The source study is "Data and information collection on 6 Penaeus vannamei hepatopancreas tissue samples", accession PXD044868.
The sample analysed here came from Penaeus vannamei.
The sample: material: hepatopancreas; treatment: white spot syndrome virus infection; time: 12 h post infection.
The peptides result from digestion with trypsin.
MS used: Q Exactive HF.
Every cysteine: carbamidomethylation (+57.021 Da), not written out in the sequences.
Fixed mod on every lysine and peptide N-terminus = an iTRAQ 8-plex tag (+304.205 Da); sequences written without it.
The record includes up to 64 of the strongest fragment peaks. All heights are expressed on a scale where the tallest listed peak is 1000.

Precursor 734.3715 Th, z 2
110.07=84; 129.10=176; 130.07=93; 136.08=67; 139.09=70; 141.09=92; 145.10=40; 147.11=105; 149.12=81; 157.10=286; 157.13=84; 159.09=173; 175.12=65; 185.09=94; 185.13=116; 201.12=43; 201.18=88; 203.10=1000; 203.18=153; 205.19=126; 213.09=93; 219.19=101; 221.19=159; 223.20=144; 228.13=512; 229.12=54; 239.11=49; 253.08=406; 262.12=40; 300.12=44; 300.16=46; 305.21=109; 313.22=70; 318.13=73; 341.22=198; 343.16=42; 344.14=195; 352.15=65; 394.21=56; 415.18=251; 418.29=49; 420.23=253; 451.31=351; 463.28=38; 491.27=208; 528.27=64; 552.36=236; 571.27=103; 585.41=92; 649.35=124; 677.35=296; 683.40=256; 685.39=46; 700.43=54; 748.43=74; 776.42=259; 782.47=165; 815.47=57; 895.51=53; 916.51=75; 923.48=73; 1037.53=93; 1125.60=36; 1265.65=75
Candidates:
#1 DAWVFGGLDPS [99%]
Mass error: -4.4 ppm
Bonds covered: 8 of 10
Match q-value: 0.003
Source protein: glutamate carboxypeptidase II (C7M84_003149, A0A423TNU3)
Protein's organism: Penaeus vannamei
Measured neutral mass: 1466.728 Da
Order taken from the database: P10-S11
Fragment assignments: 203.10: y2, 318.13: y3, 420.23: b1, 491.27: b2, 677.35: b3, 776.42: b4, 923.48: b5, 1037.53: b7, 1265.65: b9, 185.09: y2-H2O, 300.12: y3-H2O, 463.28: a2, 649.35: a3, 228.13: int(GGL), 262.12: int(FGG), 343.16: int(GGLD), 159.09: imm W